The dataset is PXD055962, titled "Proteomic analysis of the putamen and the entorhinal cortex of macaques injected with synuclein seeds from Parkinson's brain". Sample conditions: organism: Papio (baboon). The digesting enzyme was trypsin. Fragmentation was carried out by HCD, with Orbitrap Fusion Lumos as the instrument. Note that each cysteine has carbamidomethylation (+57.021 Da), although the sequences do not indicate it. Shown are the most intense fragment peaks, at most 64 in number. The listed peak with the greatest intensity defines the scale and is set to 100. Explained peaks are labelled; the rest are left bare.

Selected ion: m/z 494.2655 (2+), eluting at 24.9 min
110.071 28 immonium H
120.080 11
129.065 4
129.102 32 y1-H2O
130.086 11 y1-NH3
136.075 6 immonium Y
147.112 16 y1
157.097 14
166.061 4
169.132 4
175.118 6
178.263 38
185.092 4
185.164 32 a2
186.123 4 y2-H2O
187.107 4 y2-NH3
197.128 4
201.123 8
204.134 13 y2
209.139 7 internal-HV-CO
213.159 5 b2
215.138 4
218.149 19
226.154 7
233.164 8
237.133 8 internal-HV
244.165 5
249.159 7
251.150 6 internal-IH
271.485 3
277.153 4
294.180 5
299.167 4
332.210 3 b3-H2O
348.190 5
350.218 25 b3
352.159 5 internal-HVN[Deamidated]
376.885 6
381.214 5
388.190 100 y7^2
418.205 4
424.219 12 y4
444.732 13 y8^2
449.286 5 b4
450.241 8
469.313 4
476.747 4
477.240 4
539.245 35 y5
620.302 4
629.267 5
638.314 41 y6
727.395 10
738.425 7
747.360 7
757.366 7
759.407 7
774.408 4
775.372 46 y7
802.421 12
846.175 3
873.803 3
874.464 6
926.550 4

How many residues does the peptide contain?
Number of residues: 9.

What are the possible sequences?
VIHVN[Deamidated]GYGK (99%)